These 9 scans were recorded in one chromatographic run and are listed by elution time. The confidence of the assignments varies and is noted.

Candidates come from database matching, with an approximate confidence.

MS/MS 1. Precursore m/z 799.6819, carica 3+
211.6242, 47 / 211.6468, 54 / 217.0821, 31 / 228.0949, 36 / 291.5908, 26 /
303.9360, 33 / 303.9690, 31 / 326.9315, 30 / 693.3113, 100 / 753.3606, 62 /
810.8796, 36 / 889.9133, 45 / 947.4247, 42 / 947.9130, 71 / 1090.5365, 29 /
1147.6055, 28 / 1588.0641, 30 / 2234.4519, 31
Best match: ASSEEDGTN[Deamidated]GASEASDEKEAAGKR (prob. 60%)
Identified fragments:
753.3606: y15++
889.9133: y18++
947.4247: y19++
810.8796: y16++
228.0949: b3-H2O+
1090.5365: y10+

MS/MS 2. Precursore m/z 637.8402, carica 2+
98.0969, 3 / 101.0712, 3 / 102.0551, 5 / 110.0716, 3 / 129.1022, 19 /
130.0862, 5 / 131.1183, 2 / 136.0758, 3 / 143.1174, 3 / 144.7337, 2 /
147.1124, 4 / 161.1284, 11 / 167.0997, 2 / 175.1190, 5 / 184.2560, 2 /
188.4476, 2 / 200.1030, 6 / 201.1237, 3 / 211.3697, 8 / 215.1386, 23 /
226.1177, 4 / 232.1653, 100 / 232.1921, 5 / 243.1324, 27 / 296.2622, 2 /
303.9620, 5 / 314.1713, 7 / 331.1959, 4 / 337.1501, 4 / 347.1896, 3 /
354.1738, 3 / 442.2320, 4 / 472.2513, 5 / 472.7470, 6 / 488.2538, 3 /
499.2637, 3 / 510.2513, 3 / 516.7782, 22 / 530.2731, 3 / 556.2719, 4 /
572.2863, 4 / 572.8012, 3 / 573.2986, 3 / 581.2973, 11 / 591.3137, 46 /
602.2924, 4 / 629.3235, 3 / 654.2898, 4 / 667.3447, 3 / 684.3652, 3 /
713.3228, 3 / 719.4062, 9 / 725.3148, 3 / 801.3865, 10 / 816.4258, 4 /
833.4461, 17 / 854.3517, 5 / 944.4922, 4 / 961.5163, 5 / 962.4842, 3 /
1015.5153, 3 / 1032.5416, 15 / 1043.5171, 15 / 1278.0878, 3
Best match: not identified

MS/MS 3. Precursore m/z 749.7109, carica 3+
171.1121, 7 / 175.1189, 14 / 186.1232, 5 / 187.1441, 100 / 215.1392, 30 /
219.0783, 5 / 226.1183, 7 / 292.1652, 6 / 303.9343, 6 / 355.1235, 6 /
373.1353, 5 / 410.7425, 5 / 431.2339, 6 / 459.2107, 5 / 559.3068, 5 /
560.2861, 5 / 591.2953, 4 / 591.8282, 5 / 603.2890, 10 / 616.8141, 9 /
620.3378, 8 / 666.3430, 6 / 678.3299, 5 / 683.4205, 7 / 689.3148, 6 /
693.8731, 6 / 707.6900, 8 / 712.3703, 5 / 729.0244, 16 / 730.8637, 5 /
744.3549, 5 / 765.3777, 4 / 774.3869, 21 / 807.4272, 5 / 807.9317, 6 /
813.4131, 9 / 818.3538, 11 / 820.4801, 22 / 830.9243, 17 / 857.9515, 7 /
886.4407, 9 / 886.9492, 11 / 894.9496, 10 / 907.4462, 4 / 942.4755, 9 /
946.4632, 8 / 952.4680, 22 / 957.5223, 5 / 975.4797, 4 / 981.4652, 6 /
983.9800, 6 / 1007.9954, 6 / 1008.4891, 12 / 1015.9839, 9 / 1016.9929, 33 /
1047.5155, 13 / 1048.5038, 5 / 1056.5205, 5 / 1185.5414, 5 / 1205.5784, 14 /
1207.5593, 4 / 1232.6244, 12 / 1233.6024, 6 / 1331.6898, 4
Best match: TLEDQLSEVK[Carbamidomethyl]TKEEEQQR (prob. 90%)
Mods: carbamidomethylation on K10
Formula: C92H155N27O38
Calculated mass: 2246.1026 Da
Cleavages seen: 15 of 17
Source protein: Myosin-4 (Myh4, Q5SX39)
Order not shown by the fragments: T1-L2
Identified fragments:
187.1441: a2+
1016.9929: y16++
215.1392: b2+
952.4680: y15++
774.3869: y12++
830.9243: y13++
175.1189: y1+
1047.5155: y8+
1008.4891: y16-NH3++
1232.6244: y9+
886.9492: y14-NH3++ iso1
818.3538: y6+
894.9496: y14++
616.8141: y9++
886.4407: y14-NH3++
946.4632: y7+
1007.9954: y16-H2O++
689.3148: y5+
666.3430: y10++
355.1235: int(EDQ-H2O)
431.2339: y3+
730.8637: y11++
560.2861: y4+
459.2107: b4+
373.1353: int(EDQ)
678.3299: y16+++
1331.6898: y10+
765.3777: y12-H2O++

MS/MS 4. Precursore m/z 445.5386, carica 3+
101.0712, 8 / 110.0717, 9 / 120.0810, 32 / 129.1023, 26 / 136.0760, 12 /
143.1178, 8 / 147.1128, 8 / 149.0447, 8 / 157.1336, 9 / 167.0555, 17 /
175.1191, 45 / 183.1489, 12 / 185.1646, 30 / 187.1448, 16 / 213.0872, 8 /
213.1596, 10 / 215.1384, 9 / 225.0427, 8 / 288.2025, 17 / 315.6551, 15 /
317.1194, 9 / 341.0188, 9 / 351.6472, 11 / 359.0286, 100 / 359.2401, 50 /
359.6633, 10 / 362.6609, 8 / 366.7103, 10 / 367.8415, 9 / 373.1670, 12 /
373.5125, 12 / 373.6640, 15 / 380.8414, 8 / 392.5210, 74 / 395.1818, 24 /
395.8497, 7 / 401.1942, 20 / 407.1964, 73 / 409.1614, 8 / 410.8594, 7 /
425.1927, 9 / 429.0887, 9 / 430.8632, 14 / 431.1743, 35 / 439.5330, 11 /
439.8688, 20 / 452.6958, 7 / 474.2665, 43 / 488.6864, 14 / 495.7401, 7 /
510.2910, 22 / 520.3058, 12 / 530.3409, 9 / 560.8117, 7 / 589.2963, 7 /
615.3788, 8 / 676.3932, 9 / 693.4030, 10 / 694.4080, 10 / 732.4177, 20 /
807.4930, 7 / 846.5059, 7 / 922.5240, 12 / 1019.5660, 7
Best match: not identified

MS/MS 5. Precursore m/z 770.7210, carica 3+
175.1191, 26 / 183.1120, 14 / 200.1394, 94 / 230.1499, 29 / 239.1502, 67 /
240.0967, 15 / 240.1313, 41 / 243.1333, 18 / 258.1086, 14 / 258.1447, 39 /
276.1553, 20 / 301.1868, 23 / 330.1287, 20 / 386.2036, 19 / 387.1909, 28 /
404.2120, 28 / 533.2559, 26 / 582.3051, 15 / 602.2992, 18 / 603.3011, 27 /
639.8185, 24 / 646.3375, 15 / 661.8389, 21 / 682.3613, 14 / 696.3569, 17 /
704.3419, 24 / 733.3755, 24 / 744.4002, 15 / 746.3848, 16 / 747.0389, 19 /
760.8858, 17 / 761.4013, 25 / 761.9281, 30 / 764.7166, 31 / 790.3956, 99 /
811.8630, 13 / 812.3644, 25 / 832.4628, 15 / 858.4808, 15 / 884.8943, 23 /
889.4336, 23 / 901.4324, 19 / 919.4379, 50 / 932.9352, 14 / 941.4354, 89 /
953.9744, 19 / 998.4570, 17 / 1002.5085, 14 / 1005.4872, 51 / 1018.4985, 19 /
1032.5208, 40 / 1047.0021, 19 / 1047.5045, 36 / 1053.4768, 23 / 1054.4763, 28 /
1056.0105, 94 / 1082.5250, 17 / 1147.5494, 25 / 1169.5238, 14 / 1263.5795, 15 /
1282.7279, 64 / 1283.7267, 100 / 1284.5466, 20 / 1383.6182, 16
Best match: AKTKLEQQVDDLEGSLEQEK plus a sodium ion in place of a proton (+21.982 Da), site not determined (prob. 90%)
Identified fragments:
790.3956: y7+
1056.0105: y18++
200.1394: b2+
941.4354: y16++
1005.4872: y17++
919.4379: y8+
1032.5208: y9+
258.1447: y2-H2O+
1047.5045: y18-NH3++
764.7166: parent-H2O+++
230.1499: int(KT)
404.2120: y3+
387.1909: y3-NH3+
533.2559: y4+
812.3644: y14-NH3++ iso1
704.3419: y18+++
639.8185: b11++
733.3755: y6+
884.8943: y15++
301.1868: b3+
1284.5466: y11+
276.1553: y2+
747.0389: y19+++
386.2036: y3-H2O+
901.4324: y8-H2O+
1047.0021: y18-H2O++
953.9744: b17++
243.1333: int(LE)
1082.5250: b19++
696.3569: b12++
760.8858: b13++
1383.6182: y12+
240.0967: int(EQ-H2O)
646.3375: y5+
932.9352: y16-NH3++
258.1086: int(EQ)
183.1120: b2-NH3+
1169.5238: y10+
811.8630: y14-NH3++

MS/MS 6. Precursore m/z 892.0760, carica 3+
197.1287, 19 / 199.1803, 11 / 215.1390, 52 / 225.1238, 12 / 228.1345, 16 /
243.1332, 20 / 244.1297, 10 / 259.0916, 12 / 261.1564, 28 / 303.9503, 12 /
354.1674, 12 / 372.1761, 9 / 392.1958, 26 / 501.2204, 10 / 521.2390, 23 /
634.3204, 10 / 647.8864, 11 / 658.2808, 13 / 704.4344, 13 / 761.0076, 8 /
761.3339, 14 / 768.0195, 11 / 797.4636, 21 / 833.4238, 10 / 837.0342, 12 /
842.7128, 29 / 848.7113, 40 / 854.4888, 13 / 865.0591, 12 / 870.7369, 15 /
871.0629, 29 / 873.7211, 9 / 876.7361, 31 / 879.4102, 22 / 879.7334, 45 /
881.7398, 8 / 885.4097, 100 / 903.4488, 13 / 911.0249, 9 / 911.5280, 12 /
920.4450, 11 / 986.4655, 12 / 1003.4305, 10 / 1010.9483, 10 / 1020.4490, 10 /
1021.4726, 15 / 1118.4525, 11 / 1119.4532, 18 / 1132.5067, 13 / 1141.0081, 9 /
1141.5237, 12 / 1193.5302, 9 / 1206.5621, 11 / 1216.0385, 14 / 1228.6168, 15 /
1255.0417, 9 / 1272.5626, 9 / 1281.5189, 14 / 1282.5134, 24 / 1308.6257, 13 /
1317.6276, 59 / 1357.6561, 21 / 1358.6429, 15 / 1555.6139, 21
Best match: ELEEISERLEEAGGATSAQIEM[Oxidation]NK plus an aluminium ion in place of three protons (+23.958 Da), site not determined (prob. 40%)
Identified fragments:
215.1390: a2+
261.1564: y2+
1357.6561: b11+
243.1332: b2+
1228.6168: b10+
1132.5067: y10+
986.4655: b8+
354.1674: b3-H2O+
225.1238: b2-H2O+
244.1297: y2-NH3+
501.2204: b4+
372.1761: b3+

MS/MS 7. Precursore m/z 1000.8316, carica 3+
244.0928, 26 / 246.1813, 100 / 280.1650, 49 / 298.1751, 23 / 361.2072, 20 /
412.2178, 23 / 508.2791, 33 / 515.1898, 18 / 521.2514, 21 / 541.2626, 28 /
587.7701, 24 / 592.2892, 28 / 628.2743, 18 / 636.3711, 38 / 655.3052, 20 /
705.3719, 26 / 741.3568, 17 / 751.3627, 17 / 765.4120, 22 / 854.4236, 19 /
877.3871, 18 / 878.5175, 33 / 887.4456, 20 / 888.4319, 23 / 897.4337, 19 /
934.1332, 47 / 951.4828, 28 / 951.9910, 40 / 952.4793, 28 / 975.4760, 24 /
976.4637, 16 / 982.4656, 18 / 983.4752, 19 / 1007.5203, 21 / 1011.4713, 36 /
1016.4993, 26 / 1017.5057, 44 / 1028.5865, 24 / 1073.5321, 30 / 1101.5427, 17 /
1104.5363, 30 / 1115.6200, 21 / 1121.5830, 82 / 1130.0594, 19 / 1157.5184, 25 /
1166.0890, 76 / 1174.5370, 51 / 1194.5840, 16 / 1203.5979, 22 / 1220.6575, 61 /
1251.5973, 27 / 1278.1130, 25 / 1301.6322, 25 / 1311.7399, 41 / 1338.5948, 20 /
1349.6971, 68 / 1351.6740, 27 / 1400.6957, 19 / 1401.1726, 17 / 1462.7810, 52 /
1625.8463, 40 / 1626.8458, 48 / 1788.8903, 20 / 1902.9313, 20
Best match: SIPTVN[Deamidated]ENLENYYLEVNELEKFDVK (prob. 55%); SIPTVNENLENYYLEVNELEKFDVK via the M+1 peak (prob. 30%)
Deamidation and a 13C precursor both add about 1 Da.
Source protein: Lumican (Lum, P51885)
Identified fragments under the best match:
246.1813: y2+
1121.5830: y9+
1349.6971: y11+
1220.6575: y10+
1462.7810: y12+
280.1650: b3-H2O+
1626.8458: y13+ iso1
1625.8463: y13+
951.9910: y15++
636.3711: y5+
508.2791: y4+
952.4793: b9-NH3+
951.4828: b9-H2O+
1016.4993: y16++
244.0928: int(EN)
1301.6322: y21++
298.1751: b3+
765.4120: y6+
361.2072: y3+
1788.8903: y14+
1902.9313: y15+
1130.0594: y18++
1400.6957: y23++
1194.5840: y19++

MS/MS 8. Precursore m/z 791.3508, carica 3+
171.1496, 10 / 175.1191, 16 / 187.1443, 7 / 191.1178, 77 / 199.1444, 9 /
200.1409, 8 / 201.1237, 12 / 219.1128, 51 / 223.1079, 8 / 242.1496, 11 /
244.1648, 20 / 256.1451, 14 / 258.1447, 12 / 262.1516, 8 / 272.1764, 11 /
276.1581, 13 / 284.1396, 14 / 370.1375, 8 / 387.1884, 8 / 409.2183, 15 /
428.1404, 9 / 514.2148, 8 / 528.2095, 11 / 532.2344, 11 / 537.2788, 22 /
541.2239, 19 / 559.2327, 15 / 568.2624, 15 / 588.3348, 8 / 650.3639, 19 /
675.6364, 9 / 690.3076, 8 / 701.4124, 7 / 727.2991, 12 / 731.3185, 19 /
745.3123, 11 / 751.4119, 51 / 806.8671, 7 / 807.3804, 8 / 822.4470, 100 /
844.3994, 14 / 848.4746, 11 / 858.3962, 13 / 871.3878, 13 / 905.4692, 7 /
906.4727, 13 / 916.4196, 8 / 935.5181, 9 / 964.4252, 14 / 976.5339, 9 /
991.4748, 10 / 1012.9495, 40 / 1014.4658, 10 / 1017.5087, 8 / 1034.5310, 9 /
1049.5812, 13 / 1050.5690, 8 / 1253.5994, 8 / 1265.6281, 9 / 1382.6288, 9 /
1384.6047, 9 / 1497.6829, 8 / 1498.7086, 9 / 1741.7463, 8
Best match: AFEPWEDIQENFLYYEEK + a sodium ion in place of a proton (+21.982 Da) (site open) (prob. 90%)
Source protein: C->U-editing enzyme APOBEC-2 (Apobec2, Q9WV35)
Identified fragments:
191.1178: a2+
219.1128: b2+
1012.9495: y15++
731.3185: y5+
568.2624: y4+
844.3994: y6+
964.4252: y14++
871.3878: y13++
276.1581: y2+
258.1447: y2-H2O+
528.2095: int(PWED)
991.4748: y7+
675.6364: y15+++
1384.6047: y10+
387.1884: y3-H2O+
1741.7463: y13+
1497.6829: y11+
806.8671: y12++

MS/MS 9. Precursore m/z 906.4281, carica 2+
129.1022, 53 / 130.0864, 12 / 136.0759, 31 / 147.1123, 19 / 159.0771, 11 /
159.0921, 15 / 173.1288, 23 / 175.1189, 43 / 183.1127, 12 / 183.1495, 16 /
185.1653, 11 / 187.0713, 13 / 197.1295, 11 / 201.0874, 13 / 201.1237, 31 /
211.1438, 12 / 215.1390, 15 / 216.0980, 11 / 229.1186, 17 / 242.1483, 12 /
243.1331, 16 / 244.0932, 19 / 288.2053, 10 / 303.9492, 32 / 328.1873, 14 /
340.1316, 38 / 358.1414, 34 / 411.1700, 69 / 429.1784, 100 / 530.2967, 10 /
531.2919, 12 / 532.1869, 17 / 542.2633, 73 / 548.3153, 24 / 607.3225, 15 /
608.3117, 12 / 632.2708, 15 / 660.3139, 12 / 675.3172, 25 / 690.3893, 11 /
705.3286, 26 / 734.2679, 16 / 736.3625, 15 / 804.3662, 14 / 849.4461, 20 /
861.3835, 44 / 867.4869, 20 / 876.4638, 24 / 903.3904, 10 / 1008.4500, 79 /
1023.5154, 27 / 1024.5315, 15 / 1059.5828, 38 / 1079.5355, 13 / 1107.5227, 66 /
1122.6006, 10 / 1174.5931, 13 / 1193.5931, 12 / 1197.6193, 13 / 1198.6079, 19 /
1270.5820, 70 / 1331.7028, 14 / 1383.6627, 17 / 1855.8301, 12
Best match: C[Pyro-carbamidomethyl]ITALYVFGETHFDR (prob. 70%)
Identified fragments:
429.1784: b4+
1008.4500: y8+
542.2633: b5+
1270.5820: y10+
411.1700: b4-H2O+
1107.5227: y9+
861.3835: y7+
175.1189: y1+
340.1316: b3-H2O+
358.1414: b3+
136.0759: imm Y
705.3286: b6+
675.3172: y5+
1383.6627: y11+
215.1390: int(IT)
804.3662: y6+
187.0713: int(GE)
159.0771: int(GE-CO)
197.1295: int(IT-H2O)

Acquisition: The sample was taken from Mus musculus. The protease used was trypsin. Instrument = Q Exactive HF; fragmentation = HCD.